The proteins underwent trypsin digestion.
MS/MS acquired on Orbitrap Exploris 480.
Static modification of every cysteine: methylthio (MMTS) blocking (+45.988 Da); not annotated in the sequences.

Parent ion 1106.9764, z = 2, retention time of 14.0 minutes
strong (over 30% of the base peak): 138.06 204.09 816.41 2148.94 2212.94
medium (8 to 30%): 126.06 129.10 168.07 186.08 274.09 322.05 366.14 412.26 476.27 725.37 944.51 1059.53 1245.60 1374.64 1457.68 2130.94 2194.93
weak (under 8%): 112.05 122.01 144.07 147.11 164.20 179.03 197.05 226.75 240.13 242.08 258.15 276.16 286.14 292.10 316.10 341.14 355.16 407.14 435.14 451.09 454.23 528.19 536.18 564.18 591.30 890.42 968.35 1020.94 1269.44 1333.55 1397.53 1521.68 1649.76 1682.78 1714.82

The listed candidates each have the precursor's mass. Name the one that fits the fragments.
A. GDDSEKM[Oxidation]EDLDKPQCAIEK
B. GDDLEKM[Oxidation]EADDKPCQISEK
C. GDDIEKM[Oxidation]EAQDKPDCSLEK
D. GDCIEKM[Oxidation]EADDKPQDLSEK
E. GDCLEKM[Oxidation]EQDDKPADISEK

D = GDCIEKM[Oxidation]EADDKPQDLSEK. Matched b and y fragment ions: 2 for A, 3 for B, 3 for C, 17 for D and 12 for E.

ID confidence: 0.99
Ion assignments: 129.10 (y1-H2O), 147.11 (y1), 258.15 (y2-H2O), 322.05 (b3), 341.14 (internal-PQD), 407.14 (a4), 435.14 (b4), 454.23 (internal-PQDL), 476.27 (y4), 536.18 (a5), 564.18 (b5), 591.30 (y5), 816.41 (y7), 944.51 (y8), 968.35 (b8), 1020.94 (y17 2+), 1059.53 (y9), 1245.60 (y11), 1269.44 (b11), 1333.55 (b12-CH4SO), 1374.64 (y12), 1397.53 (b12), 1457.68 (y13-CH4SO), 1521.68 (y13), 1649.76 (y14), 1714.82 (y15-CH4SO), 2212.94 (precursor)